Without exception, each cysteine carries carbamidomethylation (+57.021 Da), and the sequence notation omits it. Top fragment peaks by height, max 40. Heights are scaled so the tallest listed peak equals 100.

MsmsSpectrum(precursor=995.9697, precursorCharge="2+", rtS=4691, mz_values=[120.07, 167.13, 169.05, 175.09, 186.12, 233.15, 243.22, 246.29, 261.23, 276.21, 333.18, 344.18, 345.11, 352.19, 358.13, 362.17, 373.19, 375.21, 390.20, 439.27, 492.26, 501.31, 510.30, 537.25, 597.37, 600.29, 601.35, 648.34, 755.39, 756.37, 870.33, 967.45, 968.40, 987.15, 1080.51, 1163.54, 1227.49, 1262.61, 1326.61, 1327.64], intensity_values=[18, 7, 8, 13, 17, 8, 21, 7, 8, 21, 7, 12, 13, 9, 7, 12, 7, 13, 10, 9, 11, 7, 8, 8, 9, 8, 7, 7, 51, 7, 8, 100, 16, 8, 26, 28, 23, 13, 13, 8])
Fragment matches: 175.09 -> y1 +R | 276.21 -> y2 +T | 439.27 -> y3 +Y | 510.30 -> y4 +A | 597.37 -> y5 +S | 755.39 -> y7 +GT | 870.33 -> y8 +D | 967.45 -> y9 +P | 1080.51 -> y10 +L | 1227.49 -> y11 +M(ox) | 1326.61 -> y12 +V | 186.12 -> b2 +GQ | 243.22 -> b3 +G | 390.20 -> b4 +F | 537.25 -> b5 +F | 492.26 -> y4-H2O | 169.05 -> b2-NH3 | 373.19 -> b4-NH3 | 648.34 -> b6-NH3 | 362.17 -> a4 | 987.15 -> precursor-H2O 2+ | 120.07 -> imm F | 756.37 -> y7 iso1 | 968.40 -> y9 iso1 | 1327.64 -> y12 iso1
Peptide: GQGFFQVM(ox)LPDGTSAYTR (prob. 0.99)
Explained intensity: 74%; Bonds covered: 15 of 17; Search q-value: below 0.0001

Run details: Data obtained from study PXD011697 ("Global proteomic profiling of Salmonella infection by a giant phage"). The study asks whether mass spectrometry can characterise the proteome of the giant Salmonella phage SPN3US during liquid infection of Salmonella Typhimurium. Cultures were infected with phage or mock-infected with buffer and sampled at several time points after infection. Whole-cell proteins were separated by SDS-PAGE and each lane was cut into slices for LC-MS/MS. The sample: organism: Salmonella enterica serovar Typhimurium; material: cells; medium: M9CA medium with glucose. Digest: trypsin. Analysis was carried out on Orbitrap Fusion Lumos. Low-resolution MS/MS; allow 0.5 m/z on fragment masses.